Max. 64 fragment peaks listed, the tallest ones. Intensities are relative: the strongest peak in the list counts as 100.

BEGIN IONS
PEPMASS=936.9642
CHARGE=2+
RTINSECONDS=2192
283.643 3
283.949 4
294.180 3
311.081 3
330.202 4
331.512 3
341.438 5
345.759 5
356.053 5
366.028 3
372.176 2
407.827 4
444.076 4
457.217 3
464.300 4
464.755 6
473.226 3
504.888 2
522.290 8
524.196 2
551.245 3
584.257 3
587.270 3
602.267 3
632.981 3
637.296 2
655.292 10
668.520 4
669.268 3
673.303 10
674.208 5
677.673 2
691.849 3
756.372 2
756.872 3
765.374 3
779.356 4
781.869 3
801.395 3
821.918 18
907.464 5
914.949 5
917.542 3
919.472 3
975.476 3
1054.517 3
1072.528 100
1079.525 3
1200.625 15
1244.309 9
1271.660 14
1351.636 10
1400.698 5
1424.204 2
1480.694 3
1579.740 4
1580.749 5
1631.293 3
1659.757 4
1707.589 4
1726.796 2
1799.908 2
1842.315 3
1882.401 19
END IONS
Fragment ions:
y2+ +FK 294.180
y4+ +EV 522.290
y9+ 975.476
y10+ +P 1072.528
y11+ +K 1200.625
y12+ +A 1271.660
y13+ +E 1400.698
y14++ +E 765.374
y15++ +I 821.918
b4+ 473.226
b5+ +E 602.267
b6+ +A 673.303
b7+ +K 801.395
b13+ 1351.636
b14+ +E 1480.694
b15+ +V 1579.740
b16+ +F 1726.796
y10-H2O+ 1054.517
y13-H2O++ 691.849
y14-H2O++ 756.372
y14-NH3++ 756.872
b5-H2O+ 584.257
b6-H2O+ 655.292
b15-NH3++ 781.869
internal-EIE 372.176
internal-PN(-17.03)GALD 551.245
b15+ iso1 1580.749
Assignment: TEIEEAKPN(-17.03)GALDEVFK
Estimated probability: 70%
Observed mass: 1871.914 Da

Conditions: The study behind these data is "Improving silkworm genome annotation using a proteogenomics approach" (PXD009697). In terms of species, the sample is from Bombyx mori. Peptides were produced with trypsin as the protease. The peptides were measured on LTQ Orbitrap.